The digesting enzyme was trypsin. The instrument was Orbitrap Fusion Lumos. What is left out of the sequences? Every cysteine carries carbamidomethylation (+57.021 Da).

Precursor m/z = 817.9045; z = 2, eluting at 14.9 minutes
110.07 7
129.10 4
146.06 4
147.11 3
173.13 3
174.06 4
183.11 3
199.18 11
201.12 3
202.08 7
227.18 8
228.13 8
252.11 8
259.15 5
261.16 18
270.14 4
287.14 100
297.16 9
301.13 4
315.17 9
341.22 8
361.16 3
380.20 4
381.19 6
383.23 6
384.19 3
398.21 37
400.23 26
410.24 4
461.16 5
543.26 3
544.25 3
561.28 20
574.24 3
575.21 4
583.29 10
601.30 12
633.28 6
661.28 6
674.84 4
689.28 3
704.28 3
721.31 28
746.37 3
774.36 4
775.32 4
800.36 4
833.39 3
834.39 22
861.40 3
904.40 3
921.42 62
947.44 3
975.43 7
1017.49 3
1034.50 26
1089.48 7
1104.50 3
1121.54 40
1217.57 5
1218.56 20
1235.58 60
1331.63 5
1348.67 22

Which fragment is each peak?
y1 +K = 147.11; y2 +N = 261.16; y3 +H = 398.21; y4 +Y = 561.28; y5 +C = 721.31; y6 +L = 834.39; y7 +S = 921.42; y8 +L = 1034.50; y9 +S = 1121.54; y10 +N = 1235.58; y11 +L = 1348.67; y11²⁺ = 674.84; b1 +(ac)-M = 174.06; b2 +I = 287.14; b3 +L = 400.23; b5 +NS = 601.30; y1-H2O = 129.10; y3-H2O = 380.20; y3-NH3 = 381.19; y4-H2O = 543.26; y4-NH3 = 544.25; y5-NH3 = 704.28; y7-NH3 = 904.40; y8-NH3 = 1017.49; y10-H2O = 1217.57; y10-NH3 = 1218.56; y11-NH3 = 1331.63; b5-H2O = 583.29; a1 = 146.06; a2 = 259.15; SL-CO internal = 173.13; SL-H2O internal = 183.11; IL-CO internal = 199.18; SL internal = 201.12; NS internal = 202.08; IL internal = 227.18; LN internal = 228.13; HN internal = 252.11; LNS-H2O internal = 297.16; YH internal = 301.13; LNS internal = 315.17; ILN internal = 341.22; SLC internal = 361.16; CYH internal = 461.16; LCYH internal = 574.24; CYHN internal = 575.21; immonium H = 110.07

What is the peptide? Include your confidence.
(ac)-MILNSLSLCYHNK (0.99)

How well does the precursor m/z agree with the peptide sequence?
The computed m/z is 817.9051; the error is therefore -0.7 ppm.

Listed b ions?
b1, b2, b3 and b5.

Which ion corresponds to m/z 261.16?
The ion observed at m/z 261.16 is y2. It represents the last 2 residues (NK), charge 1+.

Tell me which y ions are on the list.
y1, y2, y3, y4, y5, y6, y7, y8, y9, y10 and y11.